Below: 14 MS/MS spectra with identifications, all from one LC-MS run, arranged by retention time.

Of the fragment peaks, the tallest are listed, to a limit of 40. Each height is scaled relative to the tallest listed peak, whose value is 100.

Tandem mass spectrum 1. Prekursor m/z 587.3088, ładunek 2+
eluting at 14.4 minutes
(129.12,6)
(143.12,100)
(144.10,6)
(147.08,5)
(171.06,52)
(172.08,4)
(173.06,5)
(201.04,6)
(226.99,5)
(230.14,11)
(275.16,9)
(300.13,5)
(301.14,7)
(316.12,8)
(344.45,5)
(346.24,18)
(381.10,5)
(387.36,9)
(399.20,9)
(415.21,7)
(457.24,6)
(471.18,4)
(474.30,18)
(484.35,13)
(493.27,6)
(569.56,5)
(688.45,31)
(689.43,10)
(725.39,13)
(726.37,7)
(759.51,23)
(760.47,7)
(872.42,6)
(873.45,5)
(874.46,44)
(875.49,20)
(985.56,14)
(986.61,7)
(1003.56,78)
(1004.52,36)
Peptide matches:
#1 AVEDATLQAGAK (very high)
Protein: Cell shape-determining protein MreB (mreB, B8I6P9)
Protein's organism: Ruminiclostridium cellulolyticum
Precursor neutral mass: 1172.603 Da
Annotation:
(129.12,6) y1-H2O+
(143.12,100) a2+
(144.10,6) unknown
(147.08,5) y1+
(171.06,52) b2+
(172.08,4) unknown
(173.06,5) unknown
(201.04,6) unknown
(226.99,5) unknown
(230.14,11) unknown
(275.16,9) y3+
(300.13,5) b3+
(301.14,7) unknown
(316.12,8) unknown
(344.45,5) unknown
(346.24,18) y4+
(381.10,5) unknown
(387.36,9) unknown
(399.20,9) unknown
(415.21,7) b4+
(457.24,6) y5-NH3+
(471.18,4) unknown
(474.30,18) y5+
(484.35,13) unknown
(493.27,6) y10-H2O++
(569.56,5) unknown
(688.45,31) y7+
(689.43,10) y7+ isotope
(725.39,13) unknown
(726.37,7) unknown
(759.51,23) y8+
(760.47,7) y8+ isotope
(872.42,6) unknown
(873.45,5) unknown
(874.46,44) y9+
(875.49,20) y9+ isotope
(985.56,14) y10-H2O+
(986.61,7) y10-H2O+ isotope
(1003.56,78) y10+
(1004.52,36) y10+ isotope

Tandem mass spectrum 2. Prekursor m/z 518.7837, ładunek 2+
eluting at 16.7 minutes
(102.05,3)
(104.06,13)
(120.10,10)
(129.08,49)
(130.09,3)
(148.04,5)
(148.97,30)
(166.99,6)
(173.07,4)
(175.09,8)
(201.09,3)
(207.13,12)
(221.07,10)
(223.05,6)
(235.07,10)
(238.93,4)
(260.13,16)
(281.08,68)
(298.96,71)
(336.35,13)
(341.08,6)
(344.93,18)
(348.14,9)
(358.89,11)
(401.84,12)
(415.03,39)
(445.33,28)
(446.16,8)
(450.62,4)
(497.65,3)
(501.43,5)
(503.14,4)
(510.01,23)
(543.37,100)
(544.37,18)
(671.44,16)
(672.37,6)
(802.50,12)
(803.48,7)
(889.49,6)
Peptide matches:
#1 FSMKPTAVR (very high)
Protein: Multifunctional fusion protein (tpiA, B8I4U5)
Protein's organism: Ruminiclostridium cellulolyticum
Precursor neutral mass: 1035.553 Da
Annotation:
(102.05,3) unknown
(104.06,13) M immonium
(120.10,10) unknown
(129.08,49) unknown
(130.09,3) unknown
(148.04,5) unknown
(148.97,30) unknown
(166.99,6) unknown
(173.07,4) unknown
(175.09,8) y1+
(201.09,3) unknown
(207.13,12) a2+
(221.07,10) unknown
(223.05,6) unknown
(235.07,10) b2+
(238.93,4) unknown
(260.13,16) unknown
(281.08,68) unknown
(298.96,71) unknown
(336.35,13) y6++
(341.08,6) unknown
(344.93,18) y3+
(348.14,9) b3-H2O+
(358.89,11) unknown
(401.84,12) y7++
(415.03,39) unknown
(445.33,28) y8++
(446.16,8) unknown
(450.62,4) unknown
(497.65,3) unknown
(501.43,5) unknown
(503.14,4) unknown
(510.01,23) p-H2O++
(543.37,100) y5+
(544.37,18) y5+ isotope
(671.44,16) y6+
(672.37,6) y6+ isotope
(802.50,12) y7+
(803.48,7) y7+ isotope
(889.49,6) y8+

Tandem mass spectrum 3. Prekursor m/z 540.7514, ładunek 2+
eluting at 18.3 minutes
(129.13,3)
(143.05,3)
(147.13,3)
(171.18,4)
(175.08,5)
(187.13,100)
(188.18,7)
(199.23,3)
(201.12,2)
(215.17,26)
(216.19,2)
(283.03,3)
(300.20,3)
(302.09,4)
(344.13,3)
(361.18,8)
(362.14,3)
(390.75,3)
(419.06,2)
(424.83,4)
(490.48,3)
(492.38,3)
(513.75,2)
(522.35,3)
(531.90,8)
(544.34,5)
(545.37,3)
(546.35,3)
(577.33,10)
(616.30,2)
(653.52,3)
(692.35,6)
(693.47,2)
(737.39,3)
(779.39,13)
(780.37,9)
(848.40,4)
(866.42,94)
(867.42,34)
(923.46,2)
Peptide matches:
#1 TLSSDSEWR (very high)
Protein: Tail sheath protein (Ccel_1501, B8I227)
Protein's organism: Ruminiclostridium cellulolyticum
Precursor neutral mass: 1079.488 Da
Annotation:
(129.13,3) unknown
(143.05,3) unknown
(147.13,3) unknown
(171.18,4) unknown
(175.08,5) y1+
(187.13,100) a2+
(188.18,7) unknown
(199.23,3) unknown
(201.12,2) unknown
(215.17,26) b2+
(216.19,2) unknown
(283.03,3) unknown
(300.20,3) unknown
(302.09,4) b3+
(344.13,3) y2-NH3+
(361.18,8) y2+
(362.14,3) unknown
(390.75,3) unknown
(419.06,2) unknown
(424.83,4) unknown
(490.48,3) unknown
(492.38,3) unknown
(513.75,2) unknown
(522.35,3) unknown
(531.90,8) p-H2O++
(544.34,5) unknown
(545.37,3) unknown
(546.35,3) unknown
(577.33,10) y4+
(616.30,2) unknown
(653.52,3) unknown
(692.35,6) unknown
(693.47,2) unknown
(737.39,3) unknown
(779.39,13) y6+
(780.37,9) unknown
(848.40,4) y7-H2O+
(866.42,94) y7+
(867.42,34) y7+ isotope
(923.46,2) unknown

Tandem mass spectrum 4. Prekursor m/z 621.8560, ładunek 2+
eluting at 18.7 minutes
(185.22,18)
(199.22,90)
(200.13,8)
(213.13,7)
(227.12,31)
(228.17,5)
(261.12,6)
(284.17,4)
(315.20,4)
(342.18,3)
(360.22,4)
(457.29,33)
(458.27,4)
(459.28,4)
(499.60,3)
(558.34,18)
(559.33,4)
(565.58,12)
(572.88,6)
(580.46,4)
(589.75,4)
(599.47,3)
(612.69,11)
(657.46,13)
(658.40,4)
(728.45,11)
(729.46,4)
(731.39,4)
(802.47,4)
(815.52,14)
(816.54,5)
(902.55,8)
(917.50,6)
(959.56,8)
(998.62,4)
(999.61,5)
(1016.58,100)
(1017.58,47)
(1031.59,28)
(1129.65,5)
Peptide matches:
#1 IIGGSSAVTPVGGK (very high)
Protein: Riboflavin biosynthesis protein RibD (Ccel_2006, B8I3L0)
Protein's organism: Ruminiclostridium cellulolyticum
Precursor neutral mass: 1241.697 Da
Annotation:
(185.22,18) unknown
(199.22,90) a2+
(200.13,8) unknown
(213.13,7) unknown
(227.12,31) b2+
(228.17,5) unknown
(261.12,6) y3+
(284.17,4) b3+
(315.20,4) unknown
(342.18,3) y4-H2O+
(360.22,4) y4+
(457.29,33) y5+
(458.27,4) y5+ isotope
(459.28,4) unknown
(499.60,3) unknown
(558.34,18) y6+
(559.33,4) y6+ isotope
(565.58,12) y13++
(572.88,6) unknown
(580.46,4) unknown
(589.75,4) unknown
(599.47,3) unknown
(612.69,11) p-H2O++
(657.46,13) y7+
(658.40,4) y7+ isotope
(728.45,11) y8+
(729.46,4) y8+ isotope
(731.39,4) unknown
(802.47,4) unknown
(815.52,14) y9+
(816.54,5) y9+ isotope
(902.55,8) y10+
(917.50,6) unknown
(959.56,8) y11+
(998.62,4) y12-H2O+
(999.61,5) y12-NH3+
(1016.58,100) y12+
(1017.58,47) y12+ isotope
(1031.59,28) unknown
(1129.65,5) y13+

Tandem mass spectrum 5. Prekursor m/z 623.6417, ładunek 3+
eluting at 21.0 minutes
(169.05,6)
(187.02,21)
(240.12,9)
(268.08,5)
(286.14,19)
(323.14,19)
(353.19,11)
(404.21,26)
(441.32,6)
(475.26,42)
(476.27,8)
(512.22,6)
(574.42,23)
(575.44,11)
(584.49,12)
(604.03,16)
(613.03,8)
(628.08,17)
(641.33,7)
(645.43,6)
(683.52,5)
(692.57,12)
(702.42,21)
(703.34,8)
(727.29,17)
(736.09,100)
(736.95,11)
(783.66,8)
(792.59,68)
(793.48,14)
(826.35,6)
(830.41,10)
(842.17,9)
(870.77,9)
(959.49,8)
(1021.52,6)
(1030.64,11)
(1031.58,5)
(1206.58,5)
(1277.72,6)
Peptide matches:
#1 EGVISESHAEQGAVAGATR (very high)
Protein: Hut operon positive regulatory protein (Ccel_1731, B8I2T9)
Protein's organism: Ruminiclostridium cellulolyticum
Precursor neutral mass: 1867.903 Da
Annotation:
(169.05,6) b2-H2O+
(187.02,21) b2+
(240.12,9) unknown
(268.08,5) b3-H2O+
(286.14,19) b3+
(323.14,19) y7++
(353.19,11) unknown
(404.21,26) y4+
(441.32,6) unknown
(475.26,42) y5+
(476.27,8) y5+ isotope
(512.22,6) unknown
(574.42,23) y6+
(575.44,11) y6+ isotope
(584.49,12) y12++ or b11++
(604.03,16) b12-H2O++
(613.03,8) b12++
(628.08,17) y13++
(641.33,7) unknown
(645.43,6) y7+
(683.52,5) y14-H2O++
(692.57,12) y14++
(702.42,21) y8+
(703.34,8) y8+ isotope
(727.29,17) unknown
(736.09,100) y15++
(736.95,11) unknown
(783.66,8) unknown
(792.59,68) y16++
(793.48,14) unknown
(826.35,6) unknown
(830.41,10) y9+
(842.17,9) y17++
(870.77,9) y18++
(959.49,8) y10+
(1021.52,6) b10-H2O+
(1030.64,11) y11+
(1031.58,5) y11+ isotope
(1206.58,5) b12-H2O+
(1277.72,6) b13-H2O+

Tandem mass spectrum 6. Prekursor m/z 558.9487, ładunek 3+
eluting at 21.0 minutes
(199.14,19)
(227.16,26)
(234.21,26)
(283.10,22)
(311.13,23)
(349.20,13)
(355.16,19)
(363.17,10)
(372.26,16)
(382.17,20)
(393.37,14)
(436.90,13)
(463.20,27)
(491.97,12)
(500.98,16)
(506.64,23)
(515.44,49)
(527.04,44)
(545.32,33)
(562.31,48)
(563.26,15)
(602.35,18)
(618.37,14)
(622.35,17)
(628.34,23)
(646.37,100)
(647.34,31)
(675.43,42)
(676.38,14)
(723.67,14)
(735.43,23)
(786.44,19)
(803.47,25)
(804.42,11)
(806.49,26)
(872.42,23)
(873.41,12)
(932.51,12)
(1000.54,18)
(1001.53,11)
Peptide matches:
#1 TRGTETPEQLVNDSK (very high)
Protein: Chemotaxis protein CheA (Ccel_2027, B8I3N0)
Protein's organism: Ruminiclostridium cellulolyticum
Precursor neutral mass: 1673.824 Da
Annotation:
(199.14,19) unknown
(227.16,26) unknown
(234.21,26) y2+
(283.10,22) unknown
(311.13,23) unknown
(349.20,13) y3+
(355.16,19) unknown
(363.17,10) unknown
(372.26,16) b7++
(382.17,20) unknown
(393.37,14) y7-H2O++
(436.90,13) b8++
(463.20,27) y4+
(491.97,12) b9-H2O++
(500.98,16) b9++
(506.64,23) unknown
(515.44,49) y9++
(527.04,44) unknown
(545.32,33) b5+
(562.31,48) y5+
(563.26,15) y5+ isotope
(602.35,18) unknown
(618.37,14) a6+
(622.35,17) unknown
(628.34,23) b6-H2O+
(646.37,100) b6+
(647.34,31) b6+ isotope
(675.43,42) y6+
(676.38,14) y6+ isotope
(723.67,14) unknown
(735.43,23) unknown
(786.44,19) y7-NH3+
(803.47,25) y7+
(804.42,11) y7+ isotope
(806.49,26) unknown
(872.42,23) b8+
(873.41,12) b8+ isotope
(932.51,12) y8+
(1000.54,18) b9+
(1001.53,11) b9+ isotope

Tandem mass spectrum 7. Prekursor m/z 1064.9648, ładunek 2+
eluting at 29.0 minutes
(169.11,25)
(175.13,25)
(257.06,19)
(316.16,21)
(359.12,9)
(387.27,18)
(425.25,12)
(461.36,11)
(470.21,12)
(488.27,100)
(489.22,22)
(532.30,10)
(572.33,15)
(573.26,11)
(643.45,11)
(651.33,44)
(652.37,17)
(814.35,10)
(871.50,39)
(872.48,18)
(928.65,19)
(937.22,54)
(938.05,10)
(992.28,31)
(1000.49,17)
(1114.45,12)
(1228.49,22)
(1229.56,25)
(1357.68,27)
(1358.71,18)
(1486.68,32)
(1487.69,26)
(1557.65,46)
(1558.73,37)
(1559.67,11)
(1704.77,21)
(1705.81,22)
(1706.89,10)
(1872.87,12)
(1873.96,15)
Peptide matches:
#1 AGQPAFAEENNEGYYPTDR (very high)
Protein: Transcriptional regulator, XRE family (Ccel_3317, B8I150)
Protein's organism: Ruminiclostridium cellulolyticum
Precursor neutral mass: 2127.915 Da
Annotation:
(169.11,25) unknown
(175.13,25) y1+
(257.06,19) b3+
(316.16,21) unknown
(359.12,9) unknown
(387.27,18) unknown
(425.25,12) b5+
(461.36,11) unknown
(470.21,12) y4-H2O+
(488.27,100) y4+
(489.22,22) y4+ isotope
(532.30,10) unknown
(572.33,15) b6+
(573.26,11) unknown
(643.45,11) b7+
(651.33,44) y5+
(652.37,17) y5+ isotope
(814.35,10) y6+
(871.50,39) y7+
(872.48,18) y7+ isotope
(928.65,19) unknown
(937.22,54) y16++
(938.05,10) unknown
(992.28,31) unknown
(1000.49,17) y8+
(1114.45,12) y9+
(1228.49,22) y10+
(1229.56,25) unknown
(1357.68,27) y11+
(1358.71,18) y11+ isotope
(1486.68,32) y12+
(1487.69,26) y12+ isotope
(1557.65,46) y13+
(1558.73,37) y13+ isotope
(1559.67,11) unknown
(1704.77,21) y14+
(1705.81,22) y14+ isotope
(1706.89,10) unknown
(1872.87,12) y16+
(1873.96,15) y16+ isotope

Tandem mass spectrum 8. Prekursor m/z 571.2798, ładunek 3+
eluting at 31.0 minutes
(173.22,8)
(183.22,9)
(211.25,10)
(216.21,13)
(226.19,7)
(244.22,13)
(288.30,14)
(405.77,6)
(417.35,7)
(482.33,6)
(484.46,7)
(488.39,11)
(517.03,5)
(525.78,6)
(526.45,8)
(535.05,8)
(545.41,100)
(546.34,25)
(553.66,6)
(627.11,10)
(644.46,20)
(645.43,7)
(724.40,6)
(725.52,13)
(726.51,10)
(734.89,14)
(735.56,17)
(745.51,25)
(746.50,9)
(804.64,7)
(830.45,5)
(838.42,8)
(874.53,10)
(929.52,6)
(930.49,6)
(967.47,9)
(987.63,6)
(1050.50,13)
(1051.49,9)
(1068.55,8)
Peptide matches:
#1 NESEHQLETVGAELR (very high)
Protein: Ketol-acid reductoisomerase (NADP(+)) (ilvC, B8I1T8)
Protein's organism: Ruminiclostridium cellulolyticum
Precursor neutral mass: 1710.818 Da
Annotation:
(173.22,8) unknown
(183.22,9) unknown
(211.25,10) unknown
(216.21,13) a2+
(226.19,7) b2-H2O+
(244.22,13) b2+
(288.30,14) y2+
(405.77,6) unknown
(417.35,7) y3+
(482.33,6) unknown
(484.46,7) b8++
(488.39,11) y4+
(517.03,5) unknown
(525.78,6) b9-H2O++
(526.45,8) unknown
(535.05,8) b9++
(545.41,100) y5+
(546.34,25) y5+ isotope
(553.66,6) unknown
(627.11,10) y11++
(644.46,20) y6+
(645.43,7) y6+ isotope
(724.40,6) unknown
(725.52,13) b6+
(726.51,10) unknown
(734.89,14) y13++
(735.56,17) unknown
(745.51,25) y7+
(746.50,9) y7+ isotope
(804.64,7) unknown
(830.45,5) unknown
(838.42,8) b7+
(874.53,10) y8+
(929.52,6) unknown
(930.49,6) unknown
(967.47,9) b8+
(987.63,6) y9+
(1050.50,13) b9-H2O+
(1051.49,9) b9-H2O+ isotope
(1068.55,8) b9+

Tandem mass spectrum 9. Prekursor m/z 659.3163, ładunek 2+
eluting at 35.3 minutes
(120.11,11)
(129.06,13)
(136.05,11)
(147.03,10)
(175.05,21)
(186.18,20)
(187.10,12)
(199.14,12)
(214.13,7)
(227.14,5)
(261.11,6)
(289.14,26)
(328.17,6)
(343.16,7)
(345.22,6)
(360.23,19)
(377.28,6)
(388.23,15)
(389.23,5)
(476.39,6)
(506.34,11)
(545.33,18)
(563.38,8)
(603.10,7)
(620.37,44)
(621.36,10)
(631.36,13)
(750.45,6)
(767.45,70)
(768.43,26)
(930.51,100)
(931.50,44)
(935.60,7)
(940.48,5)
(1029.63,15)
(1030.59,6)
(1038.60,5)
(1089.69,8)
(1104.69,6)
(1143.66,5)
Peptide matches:
#1 SSNVYFGSMGIR (very high)
Protein: Penicillin-binding protein transpeptidase (Ccel_2476, B8I639)
Protein's organism: Ruminiclostridium cellulolyticum
Precursor neutral mass: 1316.618 Da
Annotation:
(120.11,11) F immonium
(129.06,13) unknown
(136.05,11) Y immonium
(147.03,10) a2+
(175.05,21) b2+ or y1+
(186.18,20) unknown
(187.10,12) unknown
(199.14,12) unknown
(214.13,7) unknown
(227.14,5) unknown
(261.11,6) a3+
(289.14,26) b3+
(328.17,6) y3-NH3+
(343.16,7) unknown
(345.22,6) y3+
(360.23,19) a4+
(377.28,6) unknown
(388.23,15) b4+
(389.23,5) b4+ isotope
(476.39,6) y4+
(506.34,11) y9-H2O++
(545.33,18) y5-H2O+
(563.38,8) y5+
(603.10,7) unknown
(620.37,44) y6+
(621.36,10) y6+ isotope
(631.36,13) unknown
(750.45,6) y7-NH3+
(767.45,70) y7+
(768.43,26) y7+ isotope
(930.51,100) y8+
(931.50,44) y8+ isotope
(935.60,7) unknown
(940.48,5) unknown
(1029.63,15) y9+
(1030.59,6) unknown
(1038.60,5) unknown
(1089.69,8) unknown
(1104.69,6) unknown
(1143.66,5) unknown

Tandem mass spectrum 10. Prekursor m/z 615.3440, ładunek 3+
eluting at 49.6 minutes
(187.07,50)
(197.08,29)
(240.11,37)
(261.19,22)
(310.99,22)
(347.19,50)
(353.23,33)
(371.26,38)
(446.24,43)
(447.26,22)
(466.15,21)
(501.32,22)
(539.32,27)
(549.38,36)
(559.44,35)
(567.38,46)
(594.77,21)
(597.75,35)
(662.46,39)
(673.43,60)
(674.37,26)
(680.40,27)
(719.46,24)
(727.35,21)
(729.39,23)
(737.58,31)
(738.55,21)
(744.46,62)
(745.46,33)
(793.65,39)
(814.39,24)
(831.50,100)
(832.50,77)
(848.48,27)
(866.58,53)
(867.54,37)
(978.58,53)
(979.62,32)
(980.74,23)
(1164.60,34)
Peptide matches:
#1 EKLPVIGEFSANLVAEK (very high)
Protein: Indolepyruvate oxidoreductase subunit IorA (Ccel_0667, B8I7C3)
Protein's organism: Ruminiclostridium cellulolyticum
Precursor neutral mass: 1843.010 Da
Annotation:
(187.07,50) unknown
(197.08,29) unknown
(240.11,37) unknown
(261.19,22) unknown
(310.99,22) unknown
(347.19,50) y3+
(353.23,33) b3-H2O+
(371.26,38) b3+
(446.24,43) y4+
(447.26,22) unknown
(466.15,21) unknown
(501.32,22) unknown
(539.32,27) a5+
(549.38,36) b5-H2O+
(559.44,35) y5+
(567.38,46) b5+
(594.77,21) unknown
(597.75,35) unknown
(662.46,39) b6-H2O+
(673.43,60) y6+
(674.37,26) y6+ isotope
(680.40,27) unknown
(719.46,24) b7-H2O+
(727.35,21) y7-NH3+
(729.39,23) unknown
(737.58,31) y14++ or b7+
(738.55,21) unknown
(744.46,62) y7+
(745.46,33) y7+ isotope
(793.65,39) unknown
(814.39,24) y8-NH3+
(831.50,100) y8+
(832.50,77) unknown
(848.48,27) b8-H2O+
(866.58,53) b8+
(867.54,37) b8+ isotope
(978.58,53) y9+
(979.62,32) y9+ isotope
(980.74,23) unknown
(1164.60,34) y11+

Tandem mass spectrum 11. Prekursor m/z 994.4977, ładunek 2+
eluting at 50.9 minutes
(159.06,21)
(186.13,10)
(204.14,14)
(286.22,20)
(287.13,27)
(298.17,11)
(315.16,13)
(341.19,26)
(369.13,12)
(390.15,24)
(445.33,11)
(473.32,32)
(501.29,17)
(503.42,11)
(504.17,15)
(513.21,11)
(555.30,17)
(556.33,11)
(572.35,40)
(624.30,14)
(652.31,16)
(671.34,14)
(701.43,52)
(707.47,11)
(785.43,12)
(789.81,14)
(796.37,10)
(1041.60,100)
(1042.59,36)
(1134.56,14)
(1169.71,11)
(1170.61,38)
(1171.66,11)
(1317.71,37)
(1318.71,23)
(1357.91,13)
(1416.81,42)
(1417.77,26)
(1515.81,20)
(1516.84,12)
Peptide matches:
#1 ASQWVVFEPNEPTLWGK (very high)
Protein: Tail sheath protein (Ccel_1501, B8I227)
Protein's organism: Ruminiclostridium cellulolyticum
Precursor neutral mass: 1986.981 Da
Annotation:
(159.06,21) unknown
(186.13,10) y2-H2O+
(204.14,14) y2+
(286.22,20) unknown
(287.13,27) b3+
(298.17,11) unknown
(315.16,13) unknown
(341.19,26) unknown
(369.13,12) unknown
(390.15,24) y3+
(445.33,11) a4+
(473.32,32) b4+
(501.29,17) unknown
(503.42,11) y4+
(504.17,15) unknown
(513.21,11) unknown
(555.30,17) b5-NH3+
(556.33,11) unknown
(572.35,40) b5+
(624.30,14) unknown
(652.31,16) unknown
(671.34,14) b6+
(701.43,52) y6+
(707.47,11) unknown
(785.43,12) unknown
(789.81,14) unknown
(796.37,10) unknown
(1041.60,100) y9+
(1042.59,36) y9+ isotope
(1134.56,14) unknown
(1169.71,11) unknown
(1170.61,38) y10+
(1171.66,11) y10+ isotope
(1317.71,37) y11+
(1318.71,23) y11+ isotope
(1357.91,13) unknown
(1416.81,42) y12+
(1417.77,26) y12+ isotope
(1515.81,20) y13+
(1516.84,12) y13+ isotope

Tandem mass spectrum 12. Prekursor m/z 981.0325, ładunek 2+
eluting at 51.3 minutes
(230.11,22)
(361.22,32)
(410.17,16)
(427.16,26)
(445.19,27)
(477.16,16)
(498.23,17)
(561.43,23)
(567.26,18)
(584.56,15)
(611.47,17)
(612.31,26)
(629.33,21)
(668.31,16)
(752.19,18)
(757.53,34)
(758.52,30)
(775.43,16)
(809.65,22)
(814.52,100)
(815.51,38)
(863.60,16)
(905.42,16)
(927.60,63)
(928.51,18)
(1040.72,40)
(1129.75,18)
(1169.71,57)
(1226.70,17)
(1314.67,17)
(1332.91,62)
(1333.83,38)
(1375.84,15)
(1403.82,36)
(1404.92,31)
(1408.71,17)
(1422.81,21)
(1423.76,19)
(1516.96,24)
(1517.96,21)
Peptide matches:
#1 NDNTLAYEIIGPVTVTLK (very high)
Protein: YbbR family protein (Ccel_1202, B8I0I4)
Protein's organism: Ruminiclostridium cellulolyticum
Precursor neutral mass: 1960.050 Da
Annotation:
(230.11,22) b2+
(361.22,32) y3+
(410.17,16) unknown
(427.16,26) b4-H2O+
(445.19,27) b4+
(477.16,16) unknown
(498.23,17) unknown
(561.43,23) y5+
(567.26,18) unknown
(584.56,15) unknown
(611.47,17) unknown
(612.31,26) b6-NH3+
(629.33,21) b6+
(668.31,16) unknown
(752.19,18) unknown
(757.53,34) y7+
(758.52,30) unknown
(775.43,16) b7-NH3+
(809.65,22) y15++
(814.52,100) y8+
(815.51,38) y8+ isotope
(863.60,16) unknown
(905.42,16) unknown
(927.60,63) y9+
(928.51,18) y9+ isotope
(1040.72,40) y10+
(1129.75,18) unknown
(1169.71,57) y11+
(1226.70,17) unknown
(1314.67,17) unknown
(1332.91,62) y12+
(1333.83,38) y12+ isotope
(1375.84,15) unknown
(1403.82,36) y13+
(1404.92,31) y13+ isotope
(1408.71,17) unknown
(1422.81,21) unknown
(1423.76,19) unknown
(1516.96,24) y14+
(1517.96,21) y14+ isotope

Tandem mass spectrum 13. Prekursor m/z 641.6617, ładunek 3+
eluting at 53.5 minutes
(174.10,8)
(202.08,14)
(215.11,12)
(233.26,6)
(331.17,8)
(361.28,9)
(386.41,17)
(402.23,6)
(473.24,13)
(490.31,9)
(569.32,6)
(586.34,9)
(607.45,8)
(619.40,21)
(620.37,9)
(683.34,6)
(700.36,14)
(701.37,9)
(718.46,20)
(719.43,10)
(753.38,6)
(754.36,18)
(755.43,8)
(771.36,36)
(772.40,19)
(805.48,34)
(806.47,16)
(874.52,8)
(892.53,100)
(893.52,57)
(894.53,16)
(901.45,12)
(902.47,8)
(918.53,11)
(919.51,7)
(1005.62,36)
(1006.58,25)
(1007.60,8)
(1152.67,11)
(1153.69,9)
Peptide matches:
#1 NSEAALNAFISSVEETLK (very high)
Protein: Histone family protein DNA-binding protein (Ccel_2424, B8I5L8)
Protein's organism: Ruminiclostridium cellulolyticum
Precursor neutral mass: 1921.963 Da
Annotation:
(174.10,8) a2+
(202.08,14) b2+
(215.11,12) unknown
(233.26,6) unknown
(331.17,8) b3+
(361.28,9) y3+
(386.41,17) b8++
(402.23,6) b4+
(473.24,13) b5+
(490.31,9) y4+
(569.32,6) b6-NH3+
(586.34,9) b6+
(607.45,8) unknown
(619.40,21) y5+
(620.37,9) y5+ isotope
(683.34,6) b7-NH3+
(700.36,14) b7+
(701.37,9) unknown
(718.46,20) y6+
(719.43,10) y6+ isotope
(753.38,6) b8-H2O+
(754.36,18) b8-NH3+
(755.43,8) b8-NH3+ isotope
(771.36,36) b8+
(772.40,19) b8+ isotope
(805.48,34) y7+
(806.47,16) y7+ isotope
(874.52,8) y8-H2O+
(892.53,100) y8+
(893.52,57) y8+ isotope
(894.53,16) unknown
(901.45,12) b9-NH3+
(902.47,8) b9-NH3+ isotope
(918.53,11) b9+
(919.51,7) b9+ isotope
(1005.62,36) y9+
(1006.58,25) y9+ isotope
(1007.60,8) unknown
(1152.67,11) y10+
(1153.69,9) y10+ isotope

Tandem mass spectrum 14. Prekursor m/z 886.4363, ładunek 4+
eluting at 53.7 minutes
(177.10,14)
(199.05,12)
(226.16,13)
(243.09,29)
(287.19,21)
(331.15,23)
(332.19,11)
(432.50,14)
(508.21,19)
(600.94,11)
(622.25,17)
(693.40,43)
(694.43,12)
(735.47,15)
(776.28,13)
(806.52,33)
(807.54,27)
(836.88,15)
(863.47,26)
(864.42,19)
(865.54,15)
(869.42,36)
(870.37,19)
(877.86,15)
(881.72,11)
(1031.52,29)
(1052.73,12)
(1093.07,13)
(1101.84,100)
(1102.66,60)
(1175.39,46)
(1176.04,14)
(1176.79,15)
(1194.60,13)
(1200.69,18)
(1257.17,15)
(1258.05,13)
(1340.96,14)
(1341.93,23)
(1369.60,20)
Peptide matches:
#1 HGITVNAIGPAYFPSEMTDDILANEDFHNLIK (high)
Protein: Short-chain dehydrogenase/reductase SDR (Ccel_2618, B8I6V4)
Protein's organism: Ruminiclostridium cellulolyticum
Precursor neutral mass: 3541.716 Da
Annotation:
(177.10,14) b2-H2O+
(199.05,12) unknown
(226.16,13) unknown
(243.09,29) y2-NH3+
(287.19,21) unknown
(331.15,23) unknown
(332.19,11) unknown
(432.50,14) b9++
(508.21,19) b5+
(600.94,11) y10++
(622.25,17) b6+
(693.40,43) b7+
(694.43,12) b7+ isotope
(735.47,15) unknown
(776.28,13) unknown
(806.52,33) b8+
(807.54,27) unknown
(836.88,15) unknown
(863.47,26) b9+
(864.42,19) unknown
(865.54,15) unknown
(869.42,36) y7-NH3+
(870.37,19) y7-NH3+ isotope
(877.86,15) unknown
(881.72,11) unknown
(1031.52,29) b11+
(1052.73,12) unknown
(1093.07,13) unknown
(1101.84,100) y19++
(1102.66,60) unknown
(1175.39,46) y20++
(1176.04,14) unknown
(1176.79,15) unknown
(1194.60,13) b12+
(1200.69,18) y10+
(1257.17,15) unknown
(1258.05,13) unknown
(1340.96,14) y23++
(1341.93,23) b13+
(1369.60,20) y24++

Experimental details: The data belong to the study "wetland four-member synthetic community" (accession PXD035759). A four-species synthetic wetland community (cellulolytic fermenter, sulfate reducer, hydrogenotrophic and acetoclastic methanogens) was grown on cellulose for 7 days, with or without daily sulfate addition, to study cross-feeding and the response to sulfate intrusion. Recorded for this sample: organism: Ruminiclostridium cellulolyticum + Desulfovibrio vulgaris + Methanospirillum hungatei + Methanosaeta concilii; strain: H10 + Hildenborough + JF-1 + GP6; material: cells (quad-culture cell pellet); medium: modified VM medium with 10 g/L cellulose. The protease used was trypsin. The measurements used LTQ Orbitrap Elite as the mass spectrometer and HCD for fragmentation. Fragment m/z values are accurate only to about 0.5.